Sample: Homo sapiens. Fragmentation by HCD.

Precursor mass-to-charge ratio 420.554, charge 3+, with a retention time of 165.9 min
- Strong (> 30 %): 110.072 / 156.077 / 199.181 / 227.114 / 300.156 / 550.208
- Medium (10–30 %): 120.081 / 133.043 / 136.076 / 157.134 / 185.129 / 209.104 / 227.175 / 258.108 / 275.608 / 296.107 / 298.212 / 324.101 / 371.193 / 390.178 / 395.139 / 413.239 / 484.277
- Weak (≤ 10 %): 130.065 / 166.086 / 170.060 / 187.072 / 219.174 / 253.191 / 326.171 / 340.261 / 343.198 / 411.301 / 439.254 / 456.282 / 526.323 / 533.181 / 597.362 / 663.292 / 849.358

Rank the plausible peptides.
1. LILADALC[Carbamidomethyl]YAH, probability 99%

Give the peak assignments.
imm H = 110.072 | imm C(cam) = 133.043 | imm Y = 136.076 | y1+ = 156.077 | internal-LA-CO = 157.134 | internal-LA = 185.129 | internal-AD = 187.072 | a2+ = 199.181 | y2-H2O+ = 209.104 | y2+ = 227.114 | b2+ = 227.175 | internal-ADA = 258.108 | y4++ = 275.608 | internal-C[Carbamidomethyl]Y-CO = 296.107 | internal-ILA = 298.212 | internal-LAD = 300.156 | internal-C[Carbamidomethyl]Y = 324.101 | b3+ = 340.261 | internal-LADA = 371.193 | y3+ = 390.178 | internal-C[Carbamidomethyl]YA = 395.139 | b4+ = 411.301 | internal-ILAD = 413.239 | b5+ = 526.323 | y4+ = 550.208 | b6+ = 597.362 | y5+ = 663.292 | y7+ = 849.358